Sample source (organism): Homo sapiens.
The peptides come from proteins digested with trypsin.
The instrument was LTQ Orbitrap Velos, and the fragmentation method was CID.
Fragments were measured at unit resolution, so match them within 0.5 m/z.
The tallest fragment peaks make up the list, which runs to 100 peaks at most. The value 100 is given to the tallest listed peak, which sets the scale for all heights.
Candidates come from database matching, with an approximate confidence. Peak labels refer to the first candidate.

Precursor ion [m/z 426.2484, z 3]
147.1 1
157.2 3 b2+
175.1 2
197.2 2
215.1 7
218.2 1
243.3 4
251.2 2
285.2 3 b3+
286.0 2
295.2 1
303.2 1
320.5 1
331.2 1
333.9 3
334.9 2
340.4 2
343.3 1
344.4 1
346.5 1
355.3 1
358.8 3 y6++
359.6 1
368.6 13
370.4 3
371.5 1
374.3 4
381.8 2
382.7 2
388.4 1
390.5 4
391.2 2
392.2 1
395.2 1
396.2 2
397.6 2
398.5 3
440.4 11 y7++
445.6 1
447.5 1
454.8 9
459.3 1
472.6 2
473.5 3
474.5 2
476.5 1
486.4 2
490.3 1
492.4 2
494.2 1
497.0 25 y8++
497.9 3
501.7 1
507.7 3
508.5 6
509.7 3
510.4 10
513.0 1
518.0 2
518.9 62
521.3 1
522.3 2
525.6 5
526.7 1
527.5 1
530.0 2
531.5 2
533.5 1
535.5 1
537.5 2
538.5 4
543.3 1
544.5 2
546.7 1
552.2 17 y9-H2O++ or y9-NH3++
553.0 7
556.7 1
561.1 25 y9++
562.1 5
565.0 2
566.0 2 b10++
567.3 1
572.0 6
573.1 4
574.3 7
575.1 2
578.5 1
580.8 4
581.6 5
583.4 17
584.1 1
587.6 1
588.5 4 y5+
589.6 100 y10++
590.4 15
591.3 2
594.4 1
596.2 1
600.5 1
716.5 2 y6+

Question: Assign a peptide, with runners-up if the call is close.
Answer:
1. VGQLYKEQLAK - 99%

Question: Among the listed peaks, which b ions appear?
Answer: b2, b3 and b10.